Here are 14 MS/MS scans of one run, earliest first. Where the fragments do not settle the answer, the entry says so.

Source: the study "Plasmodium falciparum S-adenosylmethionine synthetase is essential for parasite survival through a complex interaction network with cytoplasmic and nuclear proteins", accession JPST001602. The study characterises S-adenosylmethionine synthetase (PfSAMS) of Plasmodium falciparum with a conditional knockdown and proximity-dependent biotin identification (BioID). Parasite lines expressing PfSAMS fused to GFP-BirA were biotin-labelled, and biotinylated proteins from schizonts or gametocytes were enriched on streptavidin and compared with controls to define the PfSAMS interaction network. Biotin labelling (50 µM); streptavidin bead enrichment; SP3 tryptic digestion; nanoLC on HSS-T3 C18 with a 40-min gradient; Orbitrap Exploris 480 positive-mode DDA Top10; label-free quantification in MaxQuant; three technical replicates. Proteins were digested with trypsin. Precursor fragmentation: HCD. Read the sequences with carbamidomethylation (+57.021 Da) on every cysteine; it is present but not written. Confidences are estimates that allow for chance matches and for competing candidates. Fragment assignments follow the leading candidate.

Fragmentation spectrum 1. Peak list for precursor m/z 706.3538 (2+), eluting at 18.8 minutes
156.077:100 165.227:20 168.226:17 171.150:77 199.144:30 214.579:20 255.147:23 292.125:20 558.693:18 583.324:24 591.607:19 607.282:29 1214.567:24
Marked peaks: [(156.077, "y1 +H"), (255.147, "y2 +V"), (583.324, "y5 +SIQ"), (607.282, "y10²⁺"), (199.144, "b2 +VV"), (171.150, "a2")]
Ranking:
  VVYSDQHSIQVH [probable]

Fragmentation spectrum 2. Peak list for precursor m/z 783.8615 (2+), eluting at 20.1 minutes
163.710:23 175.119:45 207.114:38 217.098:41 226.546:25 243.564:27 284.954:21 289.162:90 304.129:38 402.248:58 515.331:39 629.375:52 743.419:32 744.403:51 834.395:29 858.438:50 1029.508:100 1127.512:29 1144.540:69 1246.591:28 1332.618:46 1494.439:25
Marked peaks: [(175.119, "y1 +R"), (289.162, "y2 +N"), (402.248, "y3 +I"), (515.331, "y4 +I"), (629.375, "y5 +N"), (744.403, "y6 +N[+0.9840]"), (858.438, "y7 +N"), (1029.508, "y9 +GN"), (1144.540, "y10 +D"), (1332.618, "y12 +ST"), (1127.512, "y10-NH3"), (217.098, "b2-H2O"), (304.129, "b3-H2O"), (207.114, "a2")]
Ranking:
  FSSTDGNNN[+0.9840]NIINR [uncertain]
  FSSTDGNN[+0.9840]NNIINR [outside chance]
  FSSTDGNNNN[+0.9840]IINR [outside chance]

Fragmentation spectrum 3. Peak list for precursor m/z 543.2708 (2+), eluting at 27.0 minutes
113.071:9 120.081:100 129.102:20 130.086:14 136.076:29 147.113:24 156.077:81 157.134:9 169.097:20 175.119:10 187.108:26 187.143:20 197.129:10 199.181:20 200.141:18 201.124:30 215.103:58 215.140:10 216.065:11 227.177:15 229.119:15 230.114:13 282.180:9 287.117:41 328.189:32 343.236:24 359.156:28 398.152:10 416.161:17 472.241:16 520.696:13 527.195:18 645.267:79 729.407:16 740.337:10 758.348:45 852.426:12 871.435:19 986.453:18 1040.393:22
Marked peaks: [(156.077, "y1 +H"), (287.117, "y2 +M"), (416.161, "y3 +E"), (645.267, "y5 +TQ"), (758.348, "y6 +L"), (871.435, "y7 +I"), (986.453, "y8 +D"), (215.103, "b2 +VD"), (328.189, "b3 +I"), (398.152, "y3-H2O"), (527.195, "y4-NH3"), (740.337, "y6-H2O"), (187.108, "a2"), (187.143, "int. LT-CO"), (197.129, "int. LT-H2O"), (199.181, "int. IL-CO"), (201.124, "int. DI-CO"), (215.140, "int. LT"), (227.177, "int. IL"), (229.119, "int. DI"), (230.114, "int. TQ"), (359.156, "int. TQE"), (472.241, "int. LTQE")]
Ranking:
  VDILTQEMH [secure]

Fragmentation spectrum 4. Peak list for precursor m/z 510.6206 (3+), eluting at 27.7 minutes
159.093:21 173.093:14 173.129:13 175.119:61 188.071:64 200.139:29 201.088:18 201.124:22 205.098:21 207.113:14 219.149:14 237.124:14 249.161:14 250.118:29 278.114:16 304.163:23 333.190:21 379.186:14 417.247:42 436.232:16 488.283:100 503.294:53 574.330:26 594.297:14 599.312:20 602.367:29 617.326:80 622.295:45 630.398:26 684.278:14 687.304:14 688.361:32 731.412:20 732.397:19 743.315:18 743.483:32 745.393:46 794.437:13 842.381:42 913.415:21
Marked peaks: [(175.119, "y1 +R"), (333.190, "y3 +TG"), (503.294, "y5 +GL"), (574.330, "y6 +A"), (602.367, "b6")]
Ranking:
  KFVLGGPAADAGLTGR [favoured]

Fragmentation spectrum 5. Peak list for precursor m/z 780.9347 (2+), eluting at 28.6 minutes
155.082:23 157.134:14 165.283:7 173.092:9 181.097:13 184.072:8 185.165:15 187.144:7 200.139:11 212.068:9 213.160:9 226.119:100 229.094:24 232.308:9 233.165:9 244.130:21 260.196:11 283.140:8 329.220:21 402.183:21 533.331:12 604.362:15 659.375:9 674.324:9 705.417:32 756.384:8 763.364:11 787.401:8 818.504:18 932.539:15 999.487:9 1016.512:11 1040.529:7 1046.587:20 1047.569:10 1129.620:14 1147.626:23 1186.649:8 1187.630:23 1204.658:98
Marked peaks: [(260.196, "y2 +LK"), (533.331, "y5 +SSV"), (604.362, "y6 +A"), (705.417, "y7 +T"), (818.504, "y8 +L"), (932.539, "y9 +N"), (1046.587, "y10 +N"), (1147.626, "y11 +T"), (1204.658, "y12 +G"), (659.375, "y13²⁺ +I"), (173.092, "b2 +AT"), (244.130, "b3 +A"), (1129.620, "y11-H2O"), (1186.649, "y12-H2O"), (1187.630, "y12-NH3"), (155.082, "b2-H2O"), (226.119, "b3-H2O"), (185.165, "int. VL-CO"), (213.160, "int. VL"), (229.094, "int. NN")]
Ranking:
  ATAIGTNNLTASSVLK [secure]

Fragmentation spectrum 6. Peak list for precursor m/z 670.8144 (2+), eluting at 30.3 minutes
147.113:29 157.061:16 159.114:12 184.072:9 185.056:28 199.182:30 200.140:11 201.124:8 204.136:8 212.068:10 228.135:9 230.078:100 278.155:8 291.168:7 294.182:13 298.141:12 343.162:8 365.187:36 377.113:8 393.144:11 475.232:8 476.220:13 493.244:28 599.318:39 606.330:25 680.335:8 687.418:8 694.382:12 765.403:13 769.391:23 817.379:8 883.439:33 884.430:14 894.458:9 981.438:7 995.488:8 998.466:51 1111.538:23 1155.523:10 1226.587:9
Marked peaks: [(147.113, "y1 +K"), (278.155, "y2 +M"), (365.187, "y3 +S"), (493.244, "y4 +Q"), (606.330, "y5 +I"), (769.391, "y6 +Y"), (883.439, "y7 +N"), (998.466, "y8 +D"), (1111.538, "y9 +L"), (1226.587, "y10 +N[+0.9840]"), (230.078, "b2 +NN[+0.9840]"), (343.162, "b3 +L"), (475.232, "y4-H2O"), (476.220, "y4-NH3"), (981.438, "y8-NH3"), (212.068, "b2-H2O"), (393.144, "int. DNY")]
Ranking:
  NN[+0.9840]LDNYIQSMK [uncertain]
  N[+0.9840]NLDNYIQSMK [uncertain]

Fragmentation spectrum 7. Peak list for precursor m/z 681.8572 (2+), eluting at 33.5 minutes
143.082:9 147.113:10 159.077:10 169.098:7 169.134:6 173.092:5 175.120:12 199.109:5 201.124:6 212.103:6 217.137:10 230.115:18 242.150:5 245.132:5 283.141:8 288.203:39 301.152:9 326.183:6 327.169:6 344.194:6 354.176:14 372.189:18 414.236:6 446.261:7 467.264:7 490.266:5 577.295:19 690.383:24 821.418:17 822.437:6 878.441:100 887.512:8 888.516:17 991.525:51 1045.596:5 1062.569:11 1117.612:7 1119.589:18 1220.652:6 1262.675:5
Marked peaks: [(175.120, "y1 +R"), (288.203, "y2 +L"), (490.266, "y4 +SD"), (577.295, "y5 +S"), (690.383, "y6 +L"), (821.418, "y7 +M"), (878.441, "y8 +G"), (991.525, "y9 +L"), (1062.569, "y10 +A"), (1119.589, "y11 +G"), (1220.652, "y12 +T"), (143.082, "b2 +AA"), (301.152, "b4 +TG"), (372.189, "b5 +A"), (283.141, "b4-H2O"), (354.176, "b5-H2O"), (467.264, "b6-H2O"), (344.194, "a5"), (159.077, "int. TG"), (173.092, "int. AT"), (201.124, "int. LS"), (212.103, "int. ATG-H2O"), (217.137, "int. ML-CO"), (230.115, "int. ATG"), (242.150, "int. GAL"), (245.132, "int. ML")]
Ranking:
  AATGALGMLSSDLR [secure]

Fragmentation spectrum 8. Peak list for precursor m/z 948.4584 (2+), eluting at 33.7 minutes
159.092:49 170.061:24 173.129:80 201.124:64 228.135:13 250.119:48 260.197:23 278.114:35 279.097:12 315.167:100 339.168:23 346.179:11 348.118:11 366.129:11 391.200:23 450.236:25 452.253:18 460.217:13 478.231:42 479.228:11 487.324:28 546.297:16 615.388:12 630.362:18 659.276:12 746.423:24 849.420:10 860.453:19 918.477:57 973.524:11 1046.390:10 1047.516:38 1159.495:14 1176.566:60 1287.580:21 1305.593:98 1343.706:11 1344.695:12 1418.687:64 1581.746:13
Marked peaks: [(260.197, "y2 +IK"), (487.324, "y4 +NI"), (615.388, "y5 +Q"), (746.423, "y6 +M"), (918.477, "y8 +GD"), (1047.516, "y9 +E"), (1176.566, "y10 +E"), (1305.593, "y11 +E"), (1418.687, "y12 +L"), (1581.746, "y13 +Y"), (201.124, "b2 +SL"), (315.167, "b3 +N"), (478.231, "b4 +Y"), (1287.580, "y11-H2O"), (460.217, "b4-H2O"), (173.129, "a2"), (450.236, "a4"), (228.135, "int. LN"), (250.119, "int. NY-CO"), (278.114, "int. NY"), (391.200, "int. LNY")]
Ranking:
  SLNYLEEEGDMQNIIK [secure]

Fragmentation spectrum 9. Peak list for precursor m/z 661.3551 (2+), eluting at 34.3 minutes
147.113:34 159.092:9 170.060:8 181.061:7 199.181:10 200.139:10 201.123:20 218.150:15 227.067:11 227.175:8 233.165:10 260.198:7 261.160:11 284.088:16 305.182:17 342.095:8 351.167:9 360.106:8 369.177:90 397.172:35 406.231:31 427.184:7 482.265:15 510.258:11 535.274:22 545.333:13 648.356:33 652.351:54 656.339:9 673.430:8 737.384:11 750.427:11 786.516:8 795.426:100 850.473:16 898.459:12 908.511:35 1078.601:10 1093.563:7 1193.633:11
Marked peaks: [(147.113, "y1 +K"), (218.150, "y2 +A"), (305.182, "y3 +S"), (406.231, "y4 +T"), (535.274, "y5 +E"), (648.356, "y6 +L"), (795.426, "y7 +F"), (908.511, "y8 +I"), (1193.633, "y11 +N[+0.9840]GL"), (200.139, "y2-H2O"), (201.123, "y2-NH3"), (227.067, "b2-NH3"), (284.088, "b3-NH3"), (397.172, "b4-NH3"), (510.258, "b5-NH3"), (656.339, "b6-H2O"), (898.459, "b8-H2O"), (652.351, "p-H2O²⁺"), (199.181, "int. LI-CO"), (227.175, "int. LI"), (233.165, "int. IF-CO"), (261.160, "int. IF")]
Ranking:
  QN[+0.9840]GLIFLETSAK [secure]

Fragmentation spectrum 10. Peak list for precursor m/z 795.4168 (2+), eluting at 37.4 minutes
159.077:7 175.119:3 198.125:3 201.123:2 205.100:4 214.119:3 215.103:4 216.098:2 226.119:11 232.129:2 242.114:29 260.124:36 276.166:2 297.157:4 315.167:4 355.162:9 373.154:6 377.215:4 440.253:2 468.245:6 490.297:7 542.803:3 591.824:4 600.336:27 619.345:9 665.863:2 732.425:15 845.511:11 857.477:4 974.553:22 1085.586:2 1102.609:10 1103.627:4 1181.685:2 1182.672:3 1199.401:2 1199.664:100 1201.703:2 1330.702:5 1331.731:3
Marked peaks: [(175.119, "y1 +R"), (276.166, "y2 +T"), (377.215, "y3 +T"), (490.297, "y4 +L"), (619.345, "y5 +E"), (732.425, "y6 +L"), (845.511, "y7 +I"), (974.553, "y8 +E"), (1102.609, "y9 +Q"), (1199.664, "y10 +P"), (600.336, "y10²⁺"), (1330.702, "y11 +M"), (665.863, "y11²⁺"), (159.077, "b2 +SA"), (260.124, "b3 +T"), (1085.586, "y9-NH3"), (542.803, "y9-H2O²⁺"), (591.824, "y10-NH3²⁺"), (242.114, "b3-H2O"), (373.154, "b4-H2O"), (232.129, "a3"), (198.125, "int. PQ-CO"), (226.119, "int. PQ"), (355.162, "int. PQE"), (468.245, "int. PQEI")]
Ranking:
  SATMPQEILELTTR [secure]

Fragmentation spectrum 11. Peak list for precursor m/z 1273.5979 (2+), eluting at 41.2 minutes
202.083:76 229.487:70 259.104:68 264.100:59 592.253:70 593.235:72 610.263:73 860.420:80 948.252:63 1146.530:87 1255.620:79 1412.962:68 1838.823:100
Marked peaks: [(264.100, "y2 +MN"), (860.420, "y7"), (1146.530, "y10 +SAQ"), (202.083, "b2 +NS"), (259.104, "b3 +G"), (610.263, "b6 +FGF"), (592.253, "b6-H2O"), (593.235, "b6-NH3")]
Ranking:
  NSGFGFVSYDNVISAQHAIQFMN [probable]

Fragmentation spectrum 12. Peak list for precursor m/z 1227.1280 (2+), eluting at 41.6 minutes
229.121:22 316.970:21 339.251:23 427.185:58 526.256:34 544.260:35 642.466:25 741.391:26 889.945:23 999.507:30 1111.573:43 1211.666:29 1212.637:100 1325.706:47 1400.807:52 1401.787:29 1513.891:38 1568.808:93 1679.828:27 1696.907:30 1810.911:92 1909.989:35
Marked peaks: [(741.391, "y7"), (1111.573, "y10 +LQE"), (1212.637, "y11 +T"), (1325.706, "y12 +I"), (1568.808, "y14 +GW"), (1810.911, "y16 +NQ"), (1909.989, "y17 +V"), (229.121, "b2 +VE"), (544.260, "b5 +ESV"), (1679.828, "y15-NH3"), (427.185, "b4-H2O"), (526.256, "b5-H2O")]
Ranking:
  VEESVVNQGWITLQEAGIN[-17.0265]LDR [outside chance]

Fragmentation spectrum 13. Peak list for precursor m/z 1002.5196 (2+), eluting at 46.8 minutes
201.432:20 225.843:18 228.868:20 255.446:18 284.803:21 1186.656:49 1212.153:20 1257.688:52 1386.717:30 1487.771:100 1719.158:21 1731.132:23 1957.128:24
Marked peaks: [(1186.656, "y10"), (1257.688, "y11 +A"), (1386.717, "y12 +E"), (1487.771, "y13 +T")]
Ranking:
  TTNSITEASYSFLTSLIR [uncertain]

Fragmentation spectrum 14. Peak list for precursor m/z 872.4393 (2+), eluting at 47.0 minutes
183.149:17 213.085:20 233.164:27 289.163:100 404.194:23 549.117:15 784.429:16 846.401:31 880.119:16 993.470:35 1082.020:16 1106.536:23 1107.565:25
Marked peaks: [(289.163, "y2 +NR"), (404.194, "y3 +N[+0.9840]"), (846.401, "y7"), (993.470, "y8 +F"), (213.085, "b2-H2O")]
Ranking:
  ETFFLLFDDIVN[+0.9840]NR [probable]